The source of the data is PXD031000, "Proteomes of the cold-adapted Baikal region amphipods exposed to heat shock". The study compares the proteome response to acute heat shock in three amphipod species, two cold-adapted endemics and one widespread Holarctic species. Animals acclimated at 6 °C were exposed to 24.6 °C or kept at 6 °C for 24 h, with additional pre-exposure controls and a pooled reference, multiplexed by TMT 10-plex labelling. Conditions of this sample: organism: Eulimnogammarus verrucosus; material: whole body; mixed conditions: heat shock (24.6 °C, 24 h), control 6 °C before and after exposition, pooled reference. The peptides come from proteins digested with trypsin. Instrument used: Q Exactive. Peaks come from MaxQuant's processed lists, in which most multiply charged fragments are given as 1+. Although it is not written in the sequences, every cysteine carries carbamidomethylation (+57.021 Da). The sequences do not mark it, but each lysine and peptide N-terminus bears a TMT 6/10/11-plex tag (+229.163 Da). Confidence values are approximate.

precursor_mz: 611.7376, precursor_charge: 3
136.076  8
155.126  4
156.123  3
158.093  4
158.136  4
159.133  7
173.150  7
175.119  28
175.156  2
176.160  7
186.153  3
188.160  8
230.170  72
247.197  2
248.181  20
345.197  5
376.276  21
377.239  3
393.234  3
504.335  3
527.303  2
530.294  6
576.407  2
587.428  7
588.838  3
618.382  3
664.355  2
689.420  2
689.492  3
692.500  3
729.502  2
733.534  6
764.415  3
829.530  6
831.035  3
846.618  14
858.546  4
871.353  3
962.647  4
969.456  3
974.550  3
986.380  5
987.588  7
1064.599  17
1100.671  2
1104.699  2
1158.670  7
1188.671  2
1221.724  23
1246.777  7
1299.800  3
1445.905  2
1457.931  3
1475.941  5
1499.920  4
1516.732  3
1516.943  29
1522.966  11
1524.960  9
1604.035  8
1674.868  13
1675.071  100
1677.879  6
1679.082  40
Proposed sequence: KAAEELKK (strong)
Elemental formula: C72[13C]16H153N15[15N]4O21
Theoretical neutral mass: 1832.1907 Da
Error: +0.2 ppm
Bonds covered: 6 of 7
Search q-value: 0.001
Assigned peaks: {"y1": 376.276, "y2": 733.534, "y3": 846.618, "y5": 1104.699, "y7": 1246.777, "b1": 587.428, "b3": 729.502, "b4": 858.546, "b5": 987.588, "b6": 1100.671, "b7": 1457.931, "tag ion": 230.170}